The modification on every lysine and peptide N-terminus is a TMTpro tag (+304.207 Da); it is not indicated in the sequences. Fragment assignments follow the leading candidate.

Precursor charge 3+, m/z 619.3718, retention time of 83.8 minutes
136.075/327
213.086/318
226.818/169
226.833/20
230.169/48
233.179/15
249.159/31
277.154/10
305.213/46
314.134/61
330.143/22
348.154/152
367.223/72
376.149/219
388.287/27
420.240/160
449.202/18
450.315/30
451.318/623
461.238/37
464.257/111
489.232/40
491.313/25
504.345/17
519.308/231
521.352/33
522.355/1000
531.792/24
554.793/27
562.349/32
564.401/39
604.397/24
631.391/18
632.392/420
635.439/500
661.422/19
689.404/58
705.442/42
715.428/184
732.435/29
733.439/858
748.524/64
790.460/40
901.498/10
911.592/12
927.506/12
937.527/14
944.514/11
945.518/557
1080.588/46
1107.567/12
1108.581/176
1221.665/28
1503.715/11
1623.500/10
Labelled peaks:
m/z 451.32: y1 +K
m/z 522.36: y2 +A
m/z 635.44: y3 +L
m/z 748.52: y4 +L
m/z 911.59: y5 +Y
m/z 420.24: b1 +D
m/z 519.31: b2 +V
m/z 632.39: b3 +L
m/z 733.44: b4 +T
m/z 945.52: b6 +PD
m/z 1108.58: b7 +Y
m/z 1221.67: b8 +L
m/z 504.35: y2-H2O
m/z 715.43: b4-H2O
m/z 927.51: b6-H2O
m/z 491.31: a2
m/z 604.40: a3
m/z 705.44: a4
m/z 1080.59: a7
m/z 213.09: PD internal
m/z 249.16: YL-CO internal
m/z 277.15: YL internal
m/z 314.13: TPD internal
m/z 376.15: PDY internal
m/z 489.23: PDYL internal
m/z 136.08: Imm-Y
m/z 305.21: whole tag
Suggested sequence: DVLTPDYLLAK
Reliability: 99%
Other candidates: none
Chemical formula: C74[13C]14H144N14[15N]4O24 | Monoisotopic mass: 1855.0952 Da | Precursor error: -0.9 ppm | Protein match: Uncharacterized protein (Bd3438, Q6MHU8) | Protein positions: 26-36 | Neutral mass: 1855.094 Da | Order not fixed by the main ion series: P5-D6

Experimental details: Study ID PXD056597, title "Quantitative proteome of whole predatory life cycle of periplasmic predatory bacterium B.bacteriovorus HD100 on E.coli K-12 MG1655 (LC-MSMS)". Source species: Bdellovibrio bacteriovorus HD100. Experimental condition: strain: HD100 and K-12 MG1655; material: cell pellet; genotype: wild type; medium: Ca/HEPES buffer. Enzyme: trypsin. Run on Orbitrap Fusion Lumos.